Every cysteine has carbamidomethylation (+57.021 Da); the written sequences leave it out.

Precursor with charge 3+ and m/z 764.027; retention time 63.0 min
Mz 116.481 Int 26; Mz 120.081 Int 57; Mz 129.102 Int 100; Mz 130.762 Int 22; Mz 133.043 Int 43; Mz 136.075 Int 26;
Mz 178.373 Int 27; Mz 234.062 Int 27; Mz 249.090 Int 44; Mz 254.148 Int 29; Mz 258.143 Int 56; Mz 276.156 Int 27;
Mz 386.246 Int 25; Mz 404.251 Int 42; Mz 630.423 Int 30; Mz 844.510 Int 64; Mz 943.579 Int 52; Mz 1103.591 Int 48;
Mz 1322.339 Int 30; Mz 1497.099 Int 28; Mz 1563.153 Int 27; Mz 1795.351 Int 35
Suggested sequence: TM[+15.9949]M[+15.9949]FSEDEALCVVDLLKEK
Probability: 0.90
Competing matches: none
Mods: oxidation on M2 and oxidation on M3
Calculated mass: 2289.0579 Da
Matched intensity: 59%
Backbone bonds with an ion: 6 of 18
Organism: Homo sapiens
Observed mass: 2289.059 Da
Identified fragments: y(2) +EK at 276.156, y(3) +K at 404.251, y(5) +LL at 630.423, y(7) +VD at 844.510, y(8) +V at 943.579, b(2) +TM[+15.9949] at 249.090, y(1)-H2O at 129.102, y(2)-H2O at 258.143, imm. F at 120.081, imm. C(cam) at 133.043

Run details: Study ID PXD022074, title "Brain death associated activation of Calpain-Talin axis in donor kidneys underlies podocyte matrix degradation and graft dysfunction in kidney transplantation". Source species: Homo sapiens. The sample: run type: fraction series; material: kidney cortex biopsy, pooled; fraction: gel slice 06. Proteins were cut into peptides with trypsin. Run on Q Exactive HF.